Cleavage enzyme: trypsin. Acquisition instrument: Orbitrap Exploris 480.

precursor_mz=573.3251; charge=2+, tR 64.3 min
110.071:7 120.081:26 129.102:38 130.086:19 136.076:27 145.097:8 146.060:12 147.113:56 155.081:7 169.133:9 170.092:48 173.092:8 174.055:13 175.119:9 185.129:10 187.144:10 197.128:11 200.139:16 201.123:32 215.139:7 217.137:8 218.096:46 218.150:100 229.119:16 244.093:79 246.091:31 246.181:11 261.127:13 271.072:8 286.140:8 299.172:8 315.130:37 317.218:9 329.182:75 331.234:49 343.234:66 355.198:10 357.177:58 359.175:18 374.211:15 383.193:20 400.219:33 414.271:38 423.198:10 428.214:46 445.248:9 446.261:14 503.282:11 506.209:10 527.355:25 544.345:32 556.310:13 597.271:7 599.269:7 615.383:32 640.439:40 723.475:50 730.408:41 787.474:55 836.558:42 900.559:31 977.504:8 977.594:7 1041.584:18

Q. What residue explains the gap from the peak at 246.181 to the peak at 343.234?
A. gap=97.053; residue=proline (P); residue mass=97.053

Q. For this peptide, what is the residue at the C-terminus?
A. K (lysine).

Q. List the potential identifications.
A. NMIM(ox)ILAPVK
Probability: 0.99

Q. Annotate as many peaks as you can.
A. y_1 +K = 147.113 | y_2 +V = 246.181 | y_3 +P = 343.234 | y_4 +A = 414.271 | y_5 +L = 527.355 | y_6 +I = 640.439 | y_7 +M(ox) = 787.474 | y_8 +I = 900.559 | b_2 +NM = 246.091 | b_3 +I = 359.175 | b_4 +M(ox) = 506.209 | y_1-H2O = 129.102 | y_1-NH3 = 130.086 | y_7-CH4SO = 723.475 | y_8-CH4SO = 836.558 | a_2 = 218.096 | int(IM(ox)I) = 374.211 | int(M(ox)ILA) = 445.248

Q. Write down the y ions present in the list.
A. y1, y2, y3, y4, y5, y6, y7 and y8.

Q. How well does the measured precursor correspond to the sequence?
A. The deviation from the calculated m/z of 573.3247 is +0.7 ppm.

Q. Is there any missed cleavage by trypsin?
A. Zero missed sites.